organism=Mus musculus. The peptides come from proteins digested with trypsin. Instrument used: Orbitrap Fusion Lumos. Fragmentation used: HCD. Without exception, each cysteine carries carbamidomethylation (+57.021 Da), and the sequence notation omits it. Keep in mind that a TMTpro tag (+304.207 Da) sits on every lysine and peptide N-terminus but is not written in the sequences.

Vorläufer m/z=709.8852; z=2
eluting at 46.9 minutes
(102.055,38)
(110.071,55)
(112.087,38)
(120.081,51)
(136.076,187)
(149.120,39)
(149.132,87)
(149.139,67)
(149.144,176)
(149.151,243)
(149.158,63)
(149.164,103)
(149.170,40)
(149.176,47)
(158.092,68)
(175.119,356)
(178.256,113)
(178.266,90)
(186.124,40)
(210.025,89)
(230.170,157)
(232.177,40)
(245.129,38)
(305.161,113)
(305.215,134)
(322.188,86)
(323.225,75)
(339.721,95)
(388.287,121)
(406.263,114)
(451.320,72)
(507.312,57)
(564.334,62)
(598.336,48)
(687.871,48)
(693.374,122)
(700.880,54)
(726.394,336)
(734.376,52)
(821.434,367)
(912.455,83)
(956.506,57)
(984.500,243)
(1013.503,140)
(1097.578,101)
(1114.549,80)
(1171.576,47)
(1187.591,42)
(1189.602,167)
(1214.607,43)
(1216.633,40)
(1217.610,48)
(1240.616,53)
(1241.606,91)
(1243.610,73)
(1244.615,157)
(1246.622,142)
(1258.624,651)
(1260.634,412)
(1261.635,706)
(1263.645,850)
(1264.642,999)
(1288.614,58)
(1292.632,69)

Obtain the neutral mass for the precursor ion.
That works out to 1417.756 Da: (m/z − 1.00728) × 2.

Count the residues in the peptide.
Its length is 9 residues.

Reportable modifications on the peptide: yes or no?
Nope.

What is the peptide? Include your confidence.
1. TTGEQYIFR, probability 0.99

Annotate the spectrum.
y1 175.12, y2 322.19, y4 598.34, y5 726.39, y7 912.46, y8 1013.50, b1 406.26, b2 507.31, b3 564.33, b4 693.37, b5 821.43, b6 984.50, b7 1097.58, y1-NH3 158.09, y2-NH3 305.16, a6 956.51, precursor-H2O(2+) 700.88, immonium E 102.06, immonium R-NH3 112.09, immonium F 120.08, immonium Y 136.08, intact tag 305.22

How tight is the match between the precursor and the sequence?
Theoretical m/z = 709.8836, thus error = +2.3 ppm.

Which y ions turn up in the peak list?
y1, y2, y4, y5, y7 and y8.

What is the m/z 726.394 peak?
The peak at m/z 726.394 is y5: the last 5 residues (QYIFR), charge 1+.